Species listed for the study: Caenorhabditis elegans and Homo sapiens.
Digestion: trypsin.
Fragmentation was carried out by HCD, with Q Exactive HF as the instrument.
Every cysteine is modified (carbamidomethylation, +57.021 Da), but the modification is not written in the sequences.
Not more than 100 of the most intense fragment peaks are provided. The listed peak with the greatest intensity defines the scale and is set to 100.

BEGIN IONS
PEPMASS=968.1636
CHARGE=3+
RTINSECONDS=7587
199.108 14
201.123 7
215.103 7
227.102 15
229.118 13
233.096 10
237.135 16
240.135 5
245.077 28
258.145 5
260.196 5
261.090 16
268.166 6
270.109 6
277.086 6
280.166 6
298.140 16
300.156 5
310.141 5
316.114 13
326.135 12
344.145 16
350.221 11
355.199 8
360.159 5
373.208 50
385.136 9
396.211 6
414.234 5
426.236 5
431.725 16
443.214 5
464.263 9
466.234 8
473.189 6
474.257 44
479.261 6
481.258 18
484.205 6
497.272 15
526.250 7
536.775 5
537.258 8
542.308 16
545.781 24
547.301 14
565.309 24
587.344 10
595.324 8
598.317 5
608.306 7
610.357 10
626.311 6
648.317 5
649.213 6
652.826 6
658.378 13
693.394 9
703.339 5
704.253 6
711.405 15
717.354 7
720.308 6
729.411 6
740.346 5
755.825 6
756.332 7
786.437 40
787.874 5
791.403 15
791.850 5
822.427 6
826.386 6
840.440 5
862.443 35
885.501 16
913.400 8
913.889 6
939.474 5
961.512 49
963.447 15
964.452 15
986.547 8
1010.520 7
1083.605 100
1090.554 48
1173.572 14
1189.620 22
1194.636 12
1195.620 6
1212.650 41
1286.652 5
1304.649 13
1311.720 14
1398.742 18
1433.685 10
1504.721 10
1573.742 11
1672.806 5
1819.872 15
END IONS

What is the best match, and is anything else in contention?
* VHLNTPEAVEVDEASVEPTVGAAITPEK - secure

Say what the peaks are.
373.208 (y3); 474.257 (y4); 587.344 (y5); 658.378 (y6); 729.411 (y7); 786.437 (y8); 885.501 (y9); 986.547 (y10); 1083.605 (y11); 542.308 (y11++); 1212.650 (y12); 1311.720 (y13); 1398.742 (y14); 237.135 (b2); 350.221 (b3); 464.263 (b4); 565.309 (b5); 791.403 (b7); 396.211 (b7++); 862.443 (b8); 431.725 (b8++); 961.512 (b9); 481.258 (b9++); 1090.554 (b10); 545.781 (b10++); 1189.620 (b11); 595.324 (b11++); 1304.649 (b12); 652.826 (b12++); 1433.685 (b13); 717.354 (b13++); 1504.721 (b14); 1819.872 (b17); 258.145 (y2-H2O); 355.199 (y3-H2O); 229.118 (y4-NH3++); 711.405 (y7-H2O); 1194.636 (y12-H2O); 1195.620 (y12-NH3); 598.317 (y12-NH3++); 547.301 (b5-H2O); 536.775 (b10-H2O++); 1286.652 (b12-H2O); 1573.742 (b15-H2O); 787.874 (b15-NH3++); 1672.806 (b16-H2O); 199.108 (internal TP); 201.123 (internal TV); 215.103 (internal VD); 227.102 (internal PE); 245.077 (internal DE); 298.140 (internal PEA); 300.156 (internal EAV); 316.114 (internal DEA); 326.135 (internal EVD-H2O); 344.145 (internal EVD); 426.236 (internal LNTP); 443.214 (internal VEVD); 473.189 (internal EVDE); 497.272 (internal PTVGAA); 526.250 (internal PEAVE)

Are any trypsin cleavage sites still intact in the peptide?
None.

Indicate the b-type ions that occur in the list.
b2, b3, b4, b5, b7, b8, b9, b10, b11, b12, b13, b14 and b17.

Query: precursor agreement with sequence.
The calculated m/z equals 968.1609; accordingly, the error equals +2.8 ppm.